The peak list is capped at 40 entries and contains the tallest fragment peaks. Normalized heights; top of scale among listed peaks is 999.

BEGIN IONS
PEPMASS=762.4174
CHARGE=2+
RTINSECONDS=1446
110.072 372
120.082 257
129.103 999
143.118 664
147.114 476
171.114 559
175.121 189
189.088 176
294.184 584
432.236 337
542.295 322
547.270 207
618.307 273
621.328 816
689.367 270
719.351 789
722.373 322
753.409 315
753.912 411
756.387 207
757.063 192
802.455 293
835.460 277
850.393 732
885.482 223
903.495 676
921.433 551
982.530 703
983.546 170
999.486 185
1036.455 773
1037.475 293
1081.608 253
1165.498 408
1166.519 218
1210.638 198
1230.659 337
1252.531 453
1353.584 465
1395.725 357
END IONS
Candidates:
- KGQEVFLTPTEFK - 99%
Modifications: none
Chemical formula: C71H110N16O21
Calculated monoisotopic mass: 1522.8031 Da
Matched intensity: 50%
Bond coverage: 9 of 12
Observed mass: 1522.820 Da
Annotated peaks: 129.103 (y1-H2O), 621.328 (y5), 982.530 (y8), 903.495 (b8), 294.184 (y2), 147.114 (y1), 753.912 (parent-NH3++), 1395.725 (y12), 1230.659 (b11), 542.295 (b5), 722.373 (y6), 753.409 (parent-H2O++), 802.455 (b7), 835.460 (y7), 689.367 (b6), 120.082 (imm F), 1081.608 (y9), 885.482 (b8-H2O), 1210.638 (y10)
Apparently also in the isolation window: AVTSEDAMTADWAR (2+, m/z 762.35): 171.114 (b2), 175.121 (y1), 432.236 (y3), 547.270 (y4), 618.307 (y5), 719.351 (y6), 850.393 (y7), 921.433 (y8), 1036.455 (y9), 1165.498 (y10), 1252.531 (y11), 1353.584 (y12)

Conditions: organism=Acididesulfobacillus acetoxydans. Sample details: strain: DSM 29876; material: cells; medium: anoxic basal medium with glycerol and yeast extract; time: mid-exponential phase; treatment: nitrate as electron acceptor (20 mM nitrate). Proteolysis: trypsin. Instrument and fragmentation method: Orbitrap Exploris 480, HCD.